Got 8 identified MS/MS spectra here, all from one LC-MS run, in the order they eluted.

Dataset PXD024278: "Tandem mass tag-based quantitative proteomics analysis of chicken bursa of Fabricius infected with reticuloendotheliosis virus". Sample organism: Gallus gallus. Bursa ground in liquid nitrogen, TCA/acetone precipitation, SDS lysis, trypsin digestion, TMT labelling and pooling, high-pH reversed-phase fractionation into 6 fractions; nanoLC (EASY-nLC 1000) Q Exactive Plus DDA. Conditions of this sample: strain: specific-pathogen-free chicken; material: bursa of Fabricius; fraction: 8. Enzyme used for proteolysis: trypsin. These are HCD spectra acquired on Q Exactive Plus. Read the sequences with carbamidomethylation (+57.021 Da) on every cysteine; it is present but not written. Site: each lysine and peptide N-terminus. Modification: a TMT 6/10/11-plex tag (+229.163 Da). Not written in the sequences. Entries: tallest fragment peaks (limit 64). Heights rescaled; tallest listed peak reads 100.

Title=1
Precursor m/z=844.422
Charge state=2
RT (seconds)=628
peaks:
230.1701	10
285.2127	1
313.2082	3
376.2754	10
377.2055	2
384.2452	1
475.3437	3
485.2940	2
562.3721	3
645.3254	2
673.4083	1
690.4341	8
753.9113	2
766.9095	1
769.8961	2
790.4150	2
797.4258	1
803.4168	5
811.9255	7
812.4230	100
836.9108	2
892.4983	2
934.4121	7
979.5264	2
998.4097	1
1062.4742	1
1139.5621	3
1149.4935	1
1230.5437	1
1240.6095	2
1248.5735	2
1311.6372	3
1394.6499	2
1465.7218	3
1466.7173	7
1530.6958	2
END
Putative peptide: M(ox)ATCSSDQSVK
Confidence: near certain
Ions assigned: 376.28: y1, 475.34: y2, 562.37: y3, 690.43: y4, 892.50: y6, 979.53: y7, 1139.56: y8, 1240.61: y9, 1311.64: y10, 377.21: b1, 998.41: b7, 673.41: y4-NH3, 384.25: b2-CH4SO, 485.29: b3-CH4SO, 645.33: b4-CH4SO, 934.41: b7-CH4SO, 1062.47: b8-CH4SO, 1248.57: b10-CH4SO, 812.42: parent-CH4SO²⁺, 230.17: tag ion

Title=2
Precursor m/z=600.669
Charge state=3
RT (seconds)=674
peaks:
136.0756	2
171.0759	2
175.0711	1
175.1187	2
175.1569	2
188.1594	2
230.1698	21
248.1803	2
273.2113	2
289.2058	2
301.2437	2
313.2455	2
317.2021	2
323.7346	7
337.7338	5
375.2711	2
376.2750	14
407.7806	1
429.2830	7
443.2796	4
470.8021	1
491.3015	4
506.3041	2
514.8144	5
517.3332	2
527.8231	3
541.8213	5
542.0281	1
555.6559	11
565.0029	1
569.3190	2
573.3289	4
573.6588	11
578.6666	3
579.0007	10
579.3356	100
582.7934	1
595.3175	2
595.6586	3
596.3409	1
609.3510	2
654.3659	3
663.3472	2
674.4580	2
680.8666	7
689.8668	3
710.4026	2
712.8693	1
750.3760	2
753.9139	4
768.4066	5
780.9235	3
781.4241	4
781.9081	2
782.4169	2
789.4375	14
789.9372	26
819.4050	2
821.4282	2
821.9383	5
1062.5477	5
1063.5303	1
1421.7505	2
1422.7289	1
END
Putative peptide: SKPNM(ox)NYDK
Confidence: very likely
Ions assigned: 376.28: y1, 491.30: y2, 654.37: y3, 768.41: y4, 317.20: b1, 674.46: b2, 337.73: b2²⁺, 443.28: b4²⁺, 712.87: b8²⁺, 289.21: a1, 579.34: parent-CH4SO³⁺, 136.08: immonium Y, 230.17: tag ion

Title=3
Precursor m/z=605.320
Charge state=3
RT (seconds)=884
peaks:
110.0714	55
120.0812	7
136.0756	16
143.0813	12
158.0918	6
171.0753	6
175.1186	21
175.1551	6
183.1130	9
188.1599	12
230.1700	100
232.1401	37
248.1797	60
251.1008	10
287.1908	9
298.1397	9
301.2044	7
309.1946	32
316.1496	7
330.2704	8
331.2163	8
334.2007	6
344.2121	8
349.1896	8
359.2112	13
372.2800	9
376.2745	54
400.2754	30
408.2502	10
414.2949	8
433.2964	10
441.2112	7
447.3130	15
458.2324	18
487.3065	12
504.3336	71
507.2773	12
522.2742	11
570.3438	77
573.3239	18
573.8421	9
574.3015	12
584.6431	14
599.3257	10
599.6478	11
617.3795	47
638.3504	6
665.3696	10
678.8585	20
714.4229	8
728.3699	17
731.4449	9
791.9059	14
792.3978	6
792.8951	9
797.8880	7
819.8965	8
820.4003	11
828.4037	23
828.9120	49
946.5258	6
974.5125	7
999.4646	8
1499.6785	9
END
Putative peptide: EYFNSEKPEGR
Confidence: near certain
Ions assigned: 175.12: y1, 232.14: y2, 458.23: y4, 408.25: y5²⁺, 728.37: y10²⁺, 359.21: b1, 522.27: b2, 999.46: b6, 678.86: b7²⁺, 791.91: b9²⁺, 158.09: y1-NH3, 441.21: y4-NH3, 507.28: y7-H2O²⁺, 331.22: a1, 599.33: parent-H2O³⁺, 599.65: parent-NH3³⁺, 120.08: immonium F, 136.08: immonium Y, 230.17: tag ion

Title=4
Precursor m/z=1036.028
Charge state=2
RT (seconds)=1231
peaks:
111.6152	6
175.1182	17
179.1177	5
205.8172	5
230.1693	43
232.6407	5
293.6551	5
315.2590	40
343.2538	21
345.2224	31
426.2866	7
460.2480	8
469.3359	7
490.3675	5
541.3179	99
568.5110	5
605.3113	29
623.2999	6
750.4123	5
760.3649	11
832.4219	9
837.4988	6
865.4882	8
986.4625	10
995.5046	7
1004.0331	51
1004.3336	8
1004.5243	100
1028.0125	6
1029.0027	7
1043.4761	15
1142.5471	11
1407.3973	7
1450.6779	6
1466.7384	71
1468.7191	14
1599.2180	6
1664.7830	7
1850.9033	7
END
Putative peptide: IM(ox)DPNIVGPEHYDVAR
Confidence: near certain
Ions assigned: 175.12: y1, 345.22: y3, 460.25: y4, 623.30: y5, 760.36: y6, 986.46: y8, 1043.48: y9, 1142.55: y10, 1466.74: y13, 343.25: b1, 605.31: b3, 1664.78: y15-CH4SO, 426.29: b2-CH4SO, 541.32: b3-CH4SO, 865.49: b6-CH4SO, 315.26: a1, 230.17: tag ion

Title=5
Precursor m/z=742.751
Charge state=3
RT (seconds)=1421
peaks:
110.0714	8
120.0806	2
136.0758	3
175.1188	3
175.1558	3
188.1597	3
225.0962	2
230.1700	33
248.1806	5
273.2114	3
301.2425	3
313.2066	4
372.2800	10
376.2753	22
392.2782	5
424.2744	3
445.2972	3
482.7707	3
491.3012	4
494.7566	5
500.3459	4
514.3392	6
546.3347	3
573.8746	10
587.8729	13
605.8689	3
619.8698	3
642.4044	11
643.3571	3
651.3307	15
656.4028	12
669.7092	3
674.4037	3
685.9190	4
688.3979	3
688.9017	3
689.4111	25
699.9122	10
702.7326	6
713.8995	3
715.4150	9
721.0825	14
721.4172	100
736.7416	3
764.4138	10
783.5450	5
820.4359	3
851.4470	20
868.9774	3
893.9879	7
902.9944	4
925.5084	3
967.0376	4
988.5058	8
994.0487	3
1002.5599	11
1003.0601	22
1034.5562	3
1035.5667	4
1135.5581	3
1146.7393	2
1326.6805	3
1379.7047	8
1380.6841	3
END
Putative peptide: M(ox)IKPFFHSLCDK
Confidence: near certain
Ions assigned: 376.28: y1, 491.30: y2, 651.33: y3, 764.41: y4, 851.45: y5, 988.51: y6, 494.76: y6²⁺, 1379.70: y9, 868.98: y10²⁺, 424.27: b3²⁺, 546.33: b5²⁺, 619.87: b6²⁺, 688.40: b7²⁺, 783.55: b3-CH4SO, 721.42: parent-CH4SO³⁺, 736.74: parent-H2O³⁺, 110.07: immonium H, 120.08: immonium F, 230.17: tag ion, 688.90: b7²⁺+i

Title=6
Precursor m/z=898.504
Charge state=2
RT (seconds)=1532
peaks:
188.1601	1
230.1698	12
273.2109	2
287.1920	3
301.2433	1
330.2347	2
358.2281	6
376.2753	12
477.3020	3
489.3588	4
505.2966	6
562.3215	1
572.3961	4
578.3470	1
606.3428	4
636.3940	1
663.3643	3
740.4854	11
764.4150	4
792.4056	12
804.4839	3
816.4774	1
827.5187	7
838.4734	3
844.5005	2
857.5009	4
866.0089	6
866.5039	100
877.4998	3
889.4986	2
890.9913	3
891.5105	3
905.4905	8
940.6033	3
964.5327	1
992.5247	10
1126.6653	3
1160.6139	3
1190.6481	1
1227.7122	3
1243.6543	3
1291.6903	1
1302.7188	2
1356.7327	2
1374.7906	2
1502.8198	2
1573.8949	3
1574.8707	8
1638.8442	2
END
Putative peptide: GAFTGEISPAM(ox)IK
Confidence: near certain
Ions assigned: 376.28: y1, 489.36: y2, 636.39: y3, 804.48: y5, 891.51: y6, 287.19: b1, 358.23: b2, 505.30: b3, 606.34: b4, 663.36: b5, 792.41: b6, 905.49: b7, 992.52: b8, 1160.61: b10, 572.40: y3-CH4SO, 740.49: y5-CH4SO, 827.52: y6-CH4SO, 940.60: y7-CH4SO, 1126.67: y9-CH4SO, 1227.71: y10-CH4SO, 1243.65: b11-CH4SO, 1356.73: b12-CH4SO, 330.23: a2, 477.30: a3, 578.35: a4, 764.42: a6, 877.50: a7, 964.53: a8, 866.50: parent-CH4SO²⁺, 889.50: parent-H2O²⁺, 230.17: tag ion

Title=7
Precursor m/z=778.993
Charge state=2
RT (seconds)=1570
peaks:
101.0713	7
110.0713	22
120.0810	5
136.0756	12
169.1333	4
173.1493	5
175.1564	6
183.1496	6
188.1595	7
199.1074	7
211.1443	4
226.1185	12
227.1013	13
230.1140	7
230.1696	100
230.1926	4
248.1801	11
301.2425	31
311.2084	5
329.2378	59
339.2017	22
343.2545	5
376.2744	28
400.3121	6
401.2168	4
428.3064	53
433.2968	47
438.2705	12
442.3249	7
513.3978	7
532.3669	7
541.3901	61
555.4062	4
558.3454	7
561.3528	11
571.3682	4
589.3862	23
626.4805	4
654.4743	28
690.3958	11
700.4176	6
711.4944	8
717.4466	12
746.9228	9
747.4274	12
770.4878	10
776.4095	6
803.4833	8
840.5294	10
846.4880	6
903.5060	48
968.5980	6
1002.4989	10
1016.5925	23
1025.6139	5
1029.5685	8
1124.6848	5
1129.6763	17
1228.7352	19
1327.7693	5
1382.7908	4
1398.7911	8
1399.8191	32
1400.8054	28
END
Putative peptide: VVLIGEQGVGK
Confidence: near certain
Ions assigned: 376.27: y1, 433.30: y2, 532.37: y3, 589.39: y4, 717.45: y5, 846.49: y6, 903.51: y7, 1016.59: y8, 1129.68: y9, 1228.74: y10, 329.24: b1, 428.31: b2, 541.39: b3, 654.47: b4, 711.49: b5, 968.60: b7, 1025.61: b8, 1124.68: b9, 700.42: y5-NH3, 301.24: a1, 400.31: a2, 513.40: a3, 626.48: a4, 101.07: immonium Q, 230.17: tag ion

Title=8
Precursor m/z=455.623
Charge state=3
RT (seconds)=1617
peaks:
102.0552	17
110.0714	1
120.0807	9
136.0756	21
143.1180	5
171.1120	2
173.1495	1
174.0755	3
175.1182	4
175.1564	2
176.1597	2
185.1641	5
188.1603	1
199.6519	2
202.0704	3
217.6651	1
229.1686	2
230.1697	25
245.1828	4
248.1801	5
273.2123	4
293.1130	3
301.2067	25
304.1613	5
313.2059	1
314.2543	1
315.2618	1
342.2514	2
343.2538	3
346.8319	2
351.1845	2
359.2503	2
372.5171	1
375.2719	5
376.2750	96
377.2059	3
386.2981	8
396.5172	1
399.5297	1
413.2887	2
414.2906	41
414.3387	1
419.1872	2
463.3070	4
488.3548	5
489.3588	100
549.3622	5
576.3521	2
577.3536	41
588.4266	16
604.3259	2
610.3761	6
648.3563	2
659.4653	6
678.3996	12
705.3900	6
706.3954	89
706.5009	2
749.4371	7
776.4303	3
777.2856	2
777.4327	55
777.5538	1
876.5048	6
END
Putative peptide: AIYEAVLK
Confidence: near certain
Ions assigned: 376.28: y1, 489.36: y2, 245.18: y2²⁺, 588.43: y3, 659.47: y4, 301.21: b1, 414.29: b2, 577.35: b3, 706.40: b4, 777.43: b5, 876.50: b6, 359.25: y1-NH3, 273.21: a1, 386.30: a2, 549.36: a3, 678.40: a4, 749.44: a5, 143.12: int AV-CO, 171.11: int AV, 293.11: int YE, 102.06: immonium E, 136.08: immonium Y, 230.17: tag ion